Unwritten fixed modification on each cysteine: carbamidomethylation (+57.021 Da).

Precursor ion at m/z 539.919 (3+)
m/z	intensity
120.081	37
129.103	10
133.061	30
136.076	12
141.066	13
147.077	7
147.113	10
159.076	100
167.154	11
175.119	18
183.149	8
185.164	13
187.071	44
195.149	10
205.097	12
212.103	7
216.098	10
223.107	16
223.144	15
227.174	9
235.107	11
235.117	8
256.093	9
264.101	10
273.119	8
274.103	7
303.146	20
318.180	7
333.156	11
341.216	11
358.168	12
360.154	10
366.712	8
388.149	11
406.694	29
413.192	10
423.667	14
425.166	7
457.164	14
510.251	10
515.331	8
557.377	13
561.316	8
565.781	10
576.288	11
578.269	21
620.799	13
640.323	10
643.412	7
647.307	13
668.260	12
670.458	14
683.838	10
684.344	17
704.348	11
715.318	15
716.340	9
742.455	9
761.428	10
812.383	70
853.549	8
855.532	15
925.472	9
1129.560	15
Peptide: DASSQGFLPHFQHF
Conf.: firm
Mods: none | Formula: C75H100N20O21 | Calculated mass: 1616.7372 Da | Backbone bonds with an ion: 8 of 13 | Source protein: Cystathionine gamma-lyase (CTH, P32929) | Location: 5-18 | Taxon: Homo sapiens | Residues the ladder does not order: D1-A2, S4-Q5, G6-F7, F11-Q12, H13-F14
Peak annotations: 159.076 is a2; 812.383 is y6; 187.071 is b2; 120.081 is Imm-F; 406.694 is y6²⁺; 578.269 is y4; 303.146 is y2; 1129.560 is y9; 715.318 is y5; 620.799 is y10-NH3²⁺; 647.307 is internal PHFQH; 358.168 is y5²⁺; 205.097 is internal GF; 333.156 is internal QGF; 360.154 is internal SSQG; 413.192 is y3-H2O; 216.098 is internal SQ; 256.093 is b3-H2O; 925.472 is y7; 716.340 is y12²⁺; 235.117 is internal PH; 273.119 is internal SQG; 274.103 is b3; 318.180 is internal GFL

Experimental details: Species: Homo sapiens. Recorded for this sample: strain: LoVo. Tandem mass spectra were obtained by HCD.